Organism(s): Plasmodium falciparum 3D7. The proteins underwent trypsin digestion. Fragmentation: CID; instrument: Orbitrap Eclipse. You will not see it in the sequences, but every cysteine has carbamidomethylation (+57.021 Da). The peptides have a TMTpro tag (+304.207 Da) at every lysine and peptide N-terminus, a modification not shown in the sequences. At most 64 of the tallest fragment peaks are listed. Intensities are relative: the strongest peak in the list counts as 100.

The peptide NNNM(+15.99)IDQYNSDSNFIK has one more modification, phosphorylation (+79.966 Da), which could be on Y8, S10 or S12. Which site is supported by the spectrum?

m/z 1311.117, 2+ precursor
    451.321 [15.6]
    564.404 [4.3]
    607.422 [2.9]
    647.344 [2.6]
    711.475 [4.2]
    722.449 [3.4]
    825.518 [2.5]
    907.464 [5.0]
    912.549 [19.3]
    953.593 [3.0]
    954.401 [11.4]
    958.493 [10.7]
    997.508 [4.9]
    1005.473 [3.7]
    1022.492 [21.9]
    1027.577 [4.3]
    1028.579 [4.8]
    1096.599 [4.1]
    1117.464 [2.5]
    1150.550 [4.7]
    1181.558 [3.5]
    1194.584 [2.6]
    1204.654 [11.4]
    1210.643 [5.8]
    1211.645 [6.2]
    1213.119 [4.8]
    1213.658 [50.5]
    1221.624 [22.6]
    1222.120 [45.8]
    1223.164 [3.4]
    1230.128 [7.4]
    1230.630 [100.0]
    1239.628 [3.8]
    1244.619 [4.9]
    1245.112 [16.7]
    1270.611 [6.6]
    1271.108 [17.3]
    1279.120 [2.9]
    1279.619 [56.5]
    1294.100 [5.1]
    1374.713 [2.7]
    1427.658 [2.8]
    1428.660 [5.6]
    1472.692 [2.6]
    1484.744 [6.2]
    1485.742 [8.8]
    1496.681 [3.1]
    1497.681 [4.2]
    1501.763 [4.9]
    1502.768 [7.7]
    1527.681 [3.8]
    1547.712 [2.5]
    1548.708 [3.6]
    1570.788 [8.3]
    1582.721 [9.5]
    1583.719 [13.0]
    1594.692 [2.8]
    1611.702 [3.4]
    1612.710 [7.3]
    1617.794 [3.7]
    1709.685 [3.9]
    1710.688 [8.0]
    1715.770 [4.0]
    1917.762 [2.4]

Supporting ion data: y7 at 1194.584 and b9 at 1427.658. Fit: S10, not Y8. y5 at 912.549, y6 at 1027.577 and b11 at 1709.685: consistent with S10, not with S12. So it is S10: NNNM(+15.99)IDQYNS(+79.97)DSNFIK.

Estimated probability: 99%
Annotation: {"y1": 451.321, "y2": 564.404, "b3": 647.344, "y3": 711.475, "y4": 825.518, "b5": 907.464, "y5": 912.549, "b6-CH4SO": 958.493, "b6-NH3": 1005.473, "b6": 1022.492, "y6": 1027.577, "y6 isotope": 1028.579, "y7-H3PO4": 1096.599, "b7": 1150.550, "y7": 1194.584, "y8-H3PO4": 1210.643, "y8-H3PO4 isotope": 1211.645, "parent-CH4SO++": 1279.120, "b9": 1427.658, "b10-H3PO4": 1496.681, "b10-H3PO4 isotope": 1497.681, "y10-H3PO4": 1501.763, "y10-H3PO4 isotope": 1502.768, "y10-NH3": 1582.721, "y10-NH3 isotope": 1583.719, "b11-H3PO4": 1611.702, "b11": 1709.685}